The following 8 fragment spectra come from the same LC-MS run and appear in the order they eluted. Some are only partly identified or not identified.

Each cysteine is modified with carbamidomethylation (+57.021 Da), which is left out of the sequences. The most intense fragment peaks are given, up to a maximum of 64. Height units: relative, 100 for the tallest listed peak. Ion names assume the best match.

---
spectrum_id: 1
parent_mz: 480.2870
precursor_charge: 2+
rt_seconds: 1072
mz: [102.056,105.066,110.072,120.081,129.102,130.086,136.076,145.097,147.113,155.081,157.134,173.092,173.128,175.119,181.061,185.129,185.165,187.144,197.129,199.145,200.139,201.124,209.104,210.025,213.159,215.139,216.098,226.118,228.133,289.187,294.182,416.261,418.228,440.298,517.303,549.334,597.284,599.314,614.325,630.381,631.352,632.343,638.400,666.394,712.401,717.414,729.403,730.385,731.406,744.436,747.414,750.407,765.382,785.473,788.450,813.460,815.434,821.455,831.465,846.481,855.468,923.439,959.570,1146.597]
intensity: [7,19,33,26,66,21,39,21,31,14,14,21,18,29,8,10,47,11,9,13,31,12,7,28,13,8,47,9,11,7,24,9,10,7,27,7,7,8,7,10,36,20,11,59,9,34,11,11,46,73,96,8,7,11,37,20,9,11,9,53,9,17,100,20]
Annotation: 102.056 -> imm. E; 120.081 -> imm. F; 129.102 -> y1-H2O; 130.086 -> y1-NH3; 147.113 -> y1; 185.165 -> a2; 213.159 -> b2; 294.182 -> y2; 440.298 -> b4; 638.400 -> a6; 666.394 -> b6; 729.403 -> y6-H2O; 730.385 -> y6-NH3; 747.414 -> y6; 813.460 -> b7; 846.481 -> y7; 959.570 -> prec
First choice: LVARPEFK
Chance of being right: 85%
Competing matches: other (prob. 15%)
Modified residues: none
Elemental formula: C45H74N12O11
Monoisotopic mass: 958.5600 Da
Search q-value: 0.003
Observed mass: 958.559 Da
Residues the ladder does not order: A3-R4, P5-E6
Apparently also in the isolation window: ATASLVEAAK [z=2] - 173.092 -> b2; 289.187 -> y3; 418.228 -> y4; 630.381 -> y6; 717.414 -> y7; 788.450 -> y8

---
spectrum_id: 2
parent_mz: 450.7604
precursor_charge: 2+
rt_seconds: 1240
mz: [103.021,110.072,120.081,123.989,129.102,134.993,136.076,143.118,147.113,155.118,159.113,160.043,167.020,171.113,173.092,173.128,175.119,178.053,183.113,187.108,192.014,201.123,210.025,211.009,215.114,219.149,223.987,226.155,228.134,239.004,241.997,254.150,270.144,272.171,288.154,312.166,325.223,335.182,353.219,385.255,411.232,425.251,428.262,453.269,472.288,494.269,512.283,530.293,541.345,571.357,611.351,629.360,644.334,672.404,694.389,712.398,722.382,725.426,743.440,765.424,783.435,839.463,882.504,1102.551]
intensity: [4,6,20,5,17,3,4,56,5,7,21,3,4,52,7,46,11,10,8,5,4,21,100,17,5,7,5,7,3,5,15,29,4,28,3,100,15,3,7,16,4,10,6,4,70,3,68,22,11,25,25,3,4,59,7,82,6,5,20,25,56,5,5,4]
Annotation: none
First choice: no confident match
Observed mass: 899.506 Da

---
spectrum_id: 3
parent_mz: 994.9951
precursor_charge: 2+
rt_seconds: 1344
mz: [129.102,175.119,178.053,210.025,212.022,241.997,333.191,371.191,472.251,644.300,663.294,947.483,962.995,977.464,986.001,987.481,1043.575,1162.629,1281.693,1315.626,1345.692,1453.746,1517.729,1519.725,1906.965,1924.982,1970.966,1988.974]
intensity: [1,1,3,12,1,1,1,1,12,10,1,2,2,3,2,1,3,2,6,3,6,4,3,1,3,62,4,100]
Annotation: none
First choice: unidentified
Observed mass: 1987.976 Da

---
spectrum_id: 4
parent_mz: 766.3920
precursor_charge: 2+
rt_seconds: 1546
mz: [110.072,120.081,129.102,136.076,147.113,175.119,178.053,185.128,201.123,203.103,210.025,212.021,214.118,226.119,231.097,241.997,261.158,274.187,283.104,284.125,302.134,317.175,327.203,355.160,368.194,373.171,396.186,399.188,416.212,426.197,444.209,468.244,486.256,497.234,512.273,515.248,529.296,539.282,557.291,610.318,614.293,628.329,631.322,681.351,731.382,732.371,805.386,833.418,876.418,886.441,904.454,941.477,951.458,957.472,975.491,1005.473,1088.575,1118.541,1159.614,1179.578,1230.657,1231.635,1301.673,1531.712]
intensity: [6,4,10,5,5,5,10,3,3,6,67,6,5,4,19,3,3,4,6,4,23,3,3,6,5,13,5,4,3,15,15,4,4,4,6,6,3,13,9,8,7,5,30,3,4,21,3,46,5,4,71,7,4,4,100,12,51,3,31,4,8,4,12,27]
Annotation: none
First choice: unidentified
Observed mass: 1530.769 Da

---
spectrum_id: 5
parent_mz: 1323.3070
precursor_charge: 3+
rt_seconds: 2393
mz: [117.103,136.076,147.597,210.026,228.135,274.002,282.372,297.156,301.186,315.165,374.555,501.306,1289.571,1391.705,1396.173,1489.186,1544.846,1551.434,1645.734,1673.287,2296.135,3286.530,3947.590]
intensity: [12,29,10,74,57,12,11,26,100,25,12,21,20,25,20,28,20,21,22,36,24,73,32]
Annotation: 136.076 -> imm. Y; 228.135 -> b2; 297.156 -> b3-H2O; 301.186 -> y3; 315.165 -> b3; 501.306 -> y5; 1489.186 -> y27²⁺
First choice: VQSFYGPLVTSAETGYDYTLQFDLDNLADKDSLPGK
Chance of being right: 60%
Competing matches: other (prob. 40%)
Observed mass: 3966.899 Da

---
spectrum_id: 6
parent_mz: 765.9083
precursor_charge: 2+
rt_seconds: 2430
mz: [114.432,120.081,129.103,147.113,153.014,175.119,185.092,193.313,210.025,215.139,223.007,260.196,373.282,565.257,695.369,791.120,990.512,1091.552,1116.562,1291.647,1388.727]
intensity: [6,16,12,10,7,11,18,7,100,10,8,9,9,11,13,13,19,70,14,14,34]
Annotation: 129.103 -> y1-H2O; 147.113 -> y1; 260.196 -> y2; 373.282 -> y3; 990.512 -> y8; 1091.552 -> y9; 1388.727 -> y12
First choice: AAPSLTDIEEMLLK
Chance of being right: 90%
Modified residues: none
Elemental formula: C67H115N15O23S
Monoisotopic mass: 1529.8011 Da
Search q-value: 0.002
Observed mass: 1529.802 Da
Residues the ladder does not order: P3-L5, D7-M11

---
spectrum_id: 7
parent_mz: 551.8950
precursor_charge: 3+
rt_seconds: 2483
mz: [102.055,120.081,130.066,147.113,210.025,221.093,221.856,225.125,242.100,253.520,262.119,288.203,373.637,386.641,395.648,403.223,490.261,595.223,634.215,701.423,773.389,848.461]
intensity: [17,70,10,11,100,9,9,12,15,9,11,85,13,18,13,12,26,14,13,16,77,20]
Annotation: none
First choice: unassigned
Observed mass: 1652.663 Da

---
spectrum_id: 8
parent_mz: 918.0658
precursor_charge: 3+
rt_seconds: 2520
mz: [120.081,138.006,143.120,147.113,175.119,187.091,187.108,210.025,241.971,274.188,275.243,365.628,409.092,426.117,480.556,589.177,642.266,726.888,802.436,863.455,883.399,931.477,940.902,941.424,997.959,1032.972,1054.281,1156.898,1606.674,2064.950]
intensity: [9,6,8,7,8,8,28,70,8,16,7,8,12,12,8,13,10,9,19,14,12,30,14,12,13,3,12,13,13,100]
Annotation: none
First choice: not identified
Observed mass: 2751.176 Da

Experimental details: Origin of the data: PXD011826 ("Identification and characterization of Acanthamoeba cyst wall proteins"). In terms of species, the sample is from Acanthamoeba castellanii str. Neff. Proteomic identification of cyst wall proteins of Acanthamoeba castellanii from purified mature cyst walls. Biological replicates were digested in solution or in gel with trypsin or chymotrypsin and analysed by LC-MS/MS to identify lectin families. Recorded for this sample: strain: Neff; material: purified mature cyst walls. Digestion enzyme: trypsin.